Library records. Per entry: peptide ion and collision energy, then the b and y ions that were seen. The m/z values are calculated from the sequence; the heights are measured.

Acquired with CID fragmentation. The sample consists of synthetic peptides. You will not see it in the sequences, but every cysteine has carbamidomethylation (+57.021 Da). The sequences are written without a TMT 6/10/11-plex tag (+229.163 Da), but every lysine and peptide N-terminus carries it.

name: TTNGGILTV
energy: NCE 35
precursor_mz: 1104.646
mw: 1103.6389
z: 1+
peaks:
- mz: 987.57
  intensity: 73
  ann: "b8"
- mz: 886.52
  intensity: 100
  ann: "b7"
- mz: 774.44
  intensity: 4
  ann: "y8"
- mz: 773.44
  intensity: 92
  ann: "b6"
- mz: 660.35
  intensity: 42
  ann: "b5"
- mz: 603.33
  intensity: 9
  ann: "b4"
- mz: 546.31
  intensity: 11
  ann: "b3"
- mz: 502.32
  intensity: 1
  ann: "y5"
- mz: 432.27
  intensity: 4
  ann: "b2"
- mz: 331.22
  intensity: 2
  ann: "b1"

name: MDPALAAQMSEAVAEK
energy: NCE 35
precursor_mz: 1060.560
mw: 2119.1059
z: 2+
peaks:
- mz: 1759.91
  intensity: 6
  ann: "y15"
- mz: 1744.84
  intensity: 7
  ann: "b15"
- mz: 1644.88
  intensity: 100
  ann: "y14"
- mz: 1615.80
  intensity: 6
  ann: "b14"
- mz: 1547.83
  intensity: 2
  ann: "y13"
- mz: 1544.77
  intensity: 15
  ann: "b13"
- mz: 1476.79
  intensity: 9
  ann: "y12"
- mz: 1445.70
  intensity: 11
  ann: "b12"
- mz: 1374.66
  intensity: 10
  ann: "b11"
- mz: 1363.71
  intensity: 31
  ann: "y11"
- mz: 1292.67
  intensity: 29
  ann: "y10"
- mz: 1245.62
  intensity: 4
  ann: "b10"
- mz: 1221.63
  intensity: 13
  ann: "y9"
- mz: 1158.58
  intensity: 12
  ann: "b9"
- mz: 1093.58
  intensity: 18
  ann: "y8"
- mz: 1027.54
  intensity: 16
  ann: "b8"
- mz: 962.54
  intensity: 21
  ann: "y7"
- mz: 899.49
  intensity: 15
  ann: "b7"
- mz: 880.46
  intensity: 1
  ann: "y15++"
- mz: 875.50
  intensity: 7
  ann: "y6"
- mz: 828.45
  intensity: 24
  ann: "b6"
- mz: 757.41
  intensity: 20
  ann: "b5"
- mz: 746.46
  intensity: 16
  ann: "y5"
- mz: 675.42
  intensity: 9
  ann: "y4"
- mz: 644.33
  intensity: 12
  ann: "b4"
- mz: 576.36
  intensity: 21
  ann: "y3"
- mz: 573.29
  intensity: 2
  ann: "b3"
- mz: 505.32
  intensity: 7
  ann: "y2"
- mz: 476.24
  intensity: 95
  ann: "b2"
- mz: 376.28
  intensity: 11
  ann: "y1"
- mz: 361.21
  intensity: 7
  ann: "b1"

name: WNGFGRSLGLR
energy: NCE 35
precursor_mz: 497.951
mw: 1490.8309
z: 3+
peaks:
- mz: 1204.64
  intensity: 3
  ann: "b9"
- mz: 791.40
  intensity: 8
  ann: "b5"
- mz: 734.38
  intensity: 17
  ann: "b4"
- mz: 659.37
  intensity: 100
  ann: "b10++"
- mz: 602.82
  intensity: 86
  ann: "b9++"
- mz: 587.31
  intensity: 66
  ann: "b3"
- mz: 574.31
  intensity: 22
  ann: "b8++"
- mz: 545.34
  intensity: 64
  ann: "y5"
- mz: 538.80
  intensity: 24
  ann: "y10++"
- mz: 530.29
  intensity: 20
  ann: "b2"
- mz: 517.77
  intensity: 3
  ann: "b7++"
- mz: 481.78
  intensity: 15
  ann: "y9++"
- mz: 474.26
  intensity: 41
  ann: "b6++"
- mz: 458.31
  intensity: 29
  ann: "y4"
- mz: 453.27
  intensity: 8
  ann: "y8++"
- mz: 416.25
  intensity: 8
  ann: "b1"
- mz: 379.74
  intensity: 7
  ann: "y7++"
- mz: 351.22
  intensity: 5
  ann: "y6++"
- mz: 345.22
  intensity: 41
  ann: "y3"
- mz: 288.20
  intensity: 5
  ann: "y2"
- mz: 229.66
  intensity: 3
  ann: "y4++"
- mz: 175.12
  intensity: 32
  ann: "y1"
- mz: 173.12
  intensity: 3
  ann: "y3++"

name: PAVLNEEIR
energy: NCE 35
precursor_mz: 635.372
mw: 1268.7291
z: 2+
peaks:
- mz: 1095.62
  intensity: 17
  ann: "b8"
- mz: 982.54
  intensity: 100
  ann: "b7"
- mz: 943.52
  intensity: 8
  ann: "y8"
- mz: 872.48
  intensity: 13
  ann: "y7"
- mz: 853.50
  intensity: 33
  ann: "b6"
- mz: 773.42
  intensity: 18
  ann: "y6"
- mz: 724.46
  intensity: 13
  ann: "b5"
- mz: 660.33
  intensity: 7
  ann: "y5"
- mz: 610.41
  intensity: 21
  ann: "b4"
- mz: 546.29
  intensity: 3
  ann: "y4"
- mz: 497.33
  intensity: 26
  ann: "b3"
- mz: 417.25
  intensity: 14
  ann: "y3"
- mz: 398.26
  intensity: 16
  ann: "b2"
- mz: 288.20
  intensity: 61
  ann: "y2"

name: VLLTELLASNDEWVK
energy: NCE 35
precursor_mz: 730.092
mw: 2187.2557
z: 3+
peaks:
- mz: 1527.85
  intensity: 2
  ann: "b12"
- mz: 1177.61
  intensity: 3
  ann: "y8"
- mz: 1169.73
  intensity: 3
  ann: "b9"
- mz: 1106.57
  intensity: 4
  ann: "y7"
- mz: 1082.70
  intensity: 19
  ann: "b8"
- mz: 1019.54
  intensity: 8
  ann: "y6"
- mz: 1011.67
  intensity: 16
  ann: "b7"
- mz: 930.52
  intensity: 3
  ann: "y14++"
- mz: 905.49
  intensity: 7
  ann: "y5"
- mz: 898.58
  intensity: 26
  ann: "b6"
- mz: 873.98
  intensity: 1
  ann: "y13++"
- mz: 817.44
  intensity: 3
  ann: "y12++"
- mz: 790.47
  intensity: 9
  ann: "y4"
- mz: 785.50
  intensity: 9
  ann: "b5"
- mz: 766.91
  intensity: 1
  ann: "y11++"
- mz: 702.39
  intensity: 45
  ann: "y10++"
- mz: 661.42
  intensity: 20
  ann: "y3"
- mz: 656.45
  intensity: 12
  ann: "b4"
- mz: 645.85
  intensity: 8
  ann: "y9++"
- mz: 589.31
  intensity: 8
  ann: "y8++"
- mz: 555.41
  intensity: 8
  ann: "b3"
- mz: 553.79
  intensity: 8
  ann: "y7++"
- mz: 475.34
  intensity: 44
  ann: "y2"
- mz: 453.25
  intensity: 3
  ann: "y5++"
- mz: 442.32
  intensity: 3
  ann: "b2"
- mz: 376.28
  intensity: 100
  ann: "y1"
- mz: 331.22
  intensity: 2
  ann: "y3++"
- mz: 329.24
  intensity: 1
  ann: "b1"

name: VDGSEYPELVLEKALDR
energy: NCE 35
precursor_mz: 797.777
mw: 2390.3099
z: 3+
peaks:
- mz: 1560.80
  intensity: 3
  ann: "b12"
- mz: 1511.90
  intensity: 6
  ann: "y11"
- mz: 1431.76
  intensity: 1
  ann: "b11"
- mz: 1414.85
  intensity: 1
  ann: "y10"
- mz: 1318.67
  intensity: 3
  ann: "b10"
- mz: 1285.80
  intensity: 2
  ann: "y9"
- mz: 1219.60
  intensity: 4
  ann: "b9"
- mz: 1172.72
  intensity: 4
  ann: "y8"
- mz: 1109.11
  intensity: 100
  ann: "b16++"
- mz: 1106.52
  intensity: 13
  ann: "b8"
- mz: 1073.65
  intensity: 11
  ann: "y7"
- mz: 1051.59
  intensity: 6
  ann: "b15++"
- mz: 1032.05
  intensity: 20
  ann: "y16++"
- mz: 995.05
  intensity: 9
  ann: "b14++"
- mz: 974.53
  intensity: 48
  ann: "y15++"
- mz: 960.57
  intensity: 9
  ann: "y6"
- mz: 959.53
  intensity: 8
  ann: "b13++"
- mz: 946.02
  intensity: 4
  ann: "y14++"
- mz: 902.51
  intensity: 3
  ann: "y13++"
- mz: 880.42
  intensity: 23
  ann: "b6"
- mz: 837.99
  intensity: 19
  ann: "y12++"
- mz: 831.52
  intensity: 4
  ann: "y5"
- mz: 756.45
  intensity: 9
  ann: "y11++"
- mz: 717.36
  intensity: 20
  ann: "b5"
- mz: 643.41
  intensity: 20
  ann: "y9++"
- mz: 588.32
  intensity: 3
  ann: "b4"
- mz: 586.86
  intensity: 4
  ann: "y8++"
- mz: 537.33
  intensity: 3
  ann: "y7++"
- mz: 501.29
  intensity: 2
  ann: "b3"
- mz: 480.79
  intensity: 1
  ann: "y6++"
- mz: 474.27
  intensity: 3
  ann: "y4"
- mz: 444.27
  intensity: 24
  ann: "b2"
- mz: 416.27
  intensity: 8
  ann: "y5++"
- mz: 403.23
  intensity: 1
  ann: "y3"
- mz: 329.24
  intensity: 4
  ann: "b1"